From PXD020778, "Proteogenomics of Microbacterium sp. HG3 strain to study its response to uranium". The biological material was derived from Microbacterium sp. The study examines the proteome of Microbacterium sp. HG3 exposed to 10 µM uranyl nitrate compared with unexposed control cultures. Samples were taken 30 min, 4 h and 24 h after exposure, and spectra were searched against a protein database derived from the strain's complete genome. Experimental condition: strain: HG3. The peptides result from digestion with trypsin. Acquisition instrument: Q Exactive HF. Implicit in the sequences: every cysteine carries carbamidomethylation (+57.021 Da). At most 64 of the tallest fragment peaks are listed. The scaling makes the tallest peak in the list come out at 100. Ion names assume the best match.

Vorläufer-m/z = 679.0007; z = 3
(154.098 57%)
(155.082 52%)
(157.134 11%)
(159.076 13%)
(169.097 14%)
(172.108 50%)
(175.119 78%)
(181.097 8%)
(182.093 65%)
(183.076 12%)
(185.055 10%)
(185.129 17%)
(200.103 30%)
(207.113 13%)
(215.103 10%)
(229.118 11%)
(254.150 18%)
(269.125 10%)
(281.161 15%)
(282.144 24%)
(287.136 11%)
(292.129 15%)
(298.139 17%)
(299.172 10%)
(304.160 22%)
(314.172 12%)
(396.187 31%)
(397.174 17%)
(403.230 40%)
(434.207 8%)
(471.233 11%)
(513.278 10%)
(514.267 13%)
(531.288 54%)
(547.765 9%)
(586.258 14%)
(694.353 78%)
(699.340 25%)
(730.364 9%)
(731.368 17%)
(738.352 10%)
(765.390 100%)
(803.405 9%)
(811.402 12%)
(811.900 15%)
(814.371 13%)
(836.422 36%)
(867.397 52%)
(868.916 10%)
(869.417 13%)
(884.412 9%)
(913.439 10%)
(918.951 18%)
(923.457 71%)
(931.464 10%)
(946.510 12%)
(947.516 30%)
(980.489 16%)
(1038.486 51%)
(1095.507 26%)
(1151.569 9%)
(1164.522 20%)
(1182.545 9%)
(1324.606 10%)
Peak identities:
  175.119 y1
  304.160 y2
  403.230 y3
  531.288 y4
  694.353 y5
  765.390 y6
  836.422 y7
  923.457 y8
  1038.486 y9
  1151.569 y10
  811.402 y14^2
  868.916 y15^2
  200.103 b2
  299.172 b3
  287.136 y2-NH3
  513.278 y4-H2O
  514.267 y4-NH3
  182.093 b2-H2O
  183.076 b2-NH3
  281.161 b3-H2O
  282.144 b3-NH3
  396.187 b4-H2O
  397.174 b4-NH3
  738.352 b7-NH3
  867.397 b8-NH3
  434.207 b8-NH3^2
  980.489 b9-NH3
  1095.507 b10-NH3
  547.765 b10-H2O^2
  1182.545 b11-NH3
  1324.606 b13-NH3
  172.108 a2
  159.076 int SA
  215.103 int VD
  229.118 int LD
  292.129 int YQ
  471.233 int ARNE
  811.900 y14^2 isotope
  869.417 y15^2 isotope
Peptide: QAVDARNELDSAAYQVER (0.99)
Chemical formula: C84H135N27O32
Calculated monoisotopic mass: 2033.9766 Da
Mass error: +1.8 ppm
Protein match: Chaperone protein DnaK (dnaK_1, A0A4Y4B509)
Observed mass: 2033.980 Da
Order taken from the database: Q1-A2, A5-E8